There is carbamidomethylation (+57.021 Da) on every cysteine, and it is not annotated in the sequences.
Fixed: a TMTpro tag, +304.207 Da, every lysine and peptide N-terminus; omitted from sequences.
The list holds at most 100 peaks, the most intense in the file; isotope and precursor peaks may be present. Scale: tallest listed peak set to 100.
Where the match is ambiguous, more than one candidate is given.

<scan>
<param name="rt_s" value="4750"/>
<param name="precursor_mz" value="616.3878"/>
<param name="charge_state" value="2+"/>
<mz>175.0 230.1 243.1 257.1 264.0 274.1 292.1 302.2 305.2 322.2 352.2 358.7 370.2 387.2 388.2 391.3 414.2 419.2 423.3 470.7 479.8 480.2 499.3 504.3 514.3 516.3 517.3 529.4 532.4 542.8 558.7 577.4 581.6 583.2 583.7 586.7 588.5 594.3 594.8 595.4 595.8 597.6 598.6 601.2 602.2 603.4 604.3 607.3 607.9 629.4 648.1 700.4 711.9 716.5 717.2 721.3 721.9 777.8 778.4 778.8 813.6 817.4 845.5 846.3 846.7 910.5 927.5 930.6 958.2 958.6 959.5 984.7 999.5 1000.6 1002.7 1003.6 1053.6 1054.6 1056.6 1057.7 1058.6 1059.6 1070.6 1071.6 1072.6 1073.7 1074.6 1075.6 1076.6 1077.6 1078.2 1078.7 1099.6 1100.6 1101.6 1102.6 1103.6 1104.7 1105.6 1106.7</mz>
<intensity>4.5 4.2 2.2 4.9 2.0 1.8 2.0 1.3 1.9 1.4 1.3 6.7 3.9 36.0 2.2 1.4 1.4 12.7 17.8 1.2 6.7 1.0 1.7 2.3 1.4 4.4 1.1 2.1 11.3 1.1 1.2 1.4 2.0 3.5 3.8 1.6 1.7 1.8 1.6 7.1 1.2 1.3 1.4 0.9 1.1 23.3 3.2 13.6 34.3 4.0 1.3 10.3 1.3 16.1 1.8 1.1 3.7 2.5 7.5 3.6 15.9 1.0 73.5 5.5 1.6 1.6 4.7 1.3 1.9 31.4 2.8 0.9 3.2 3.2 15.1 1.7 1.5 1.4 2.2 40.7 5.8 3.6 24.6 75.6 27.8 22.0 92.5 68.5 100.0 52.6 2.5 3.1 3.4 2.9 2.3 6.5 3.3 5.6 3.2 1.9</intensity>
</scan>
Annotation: y1 +R = 175.0, y3 +LV = 387.2, y4 +E = 516.3, y5 +L = 629.4, y6 +A = 700.4, y7 +L = 813.6, b1 +N = 419.2, b2 +L = 532.4, b3 +A = 603.4, b4 +L = 716.5, b5 +E = 845.5, b6 +L = 958.6, b7 +V = 1057.7, y3-NH3 = 370.2, a2 = 504.3, prec-H2O^2+ = 607.3, y3 isotope = 388.2, y4 isotope = 517.3, b3 isotope = 604.3, b5 isotope = 846.3, b6 isotope = 959.5, b7 isotope = 1058.6
Candidates:
  NLALELVR	99%

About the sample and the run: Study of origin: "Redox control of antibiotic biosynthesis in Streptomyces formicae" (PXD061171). Sample source (organism): Streptomyces formicae. The sample: material: whole-cell biomass; medium: SFM agar; time: 5 days growth. Cleaved with trypsin. Acquired on Orbitrap Eclipse with CID. Low-resolution MS/MS; allow 0.5 m/z on fragment masses.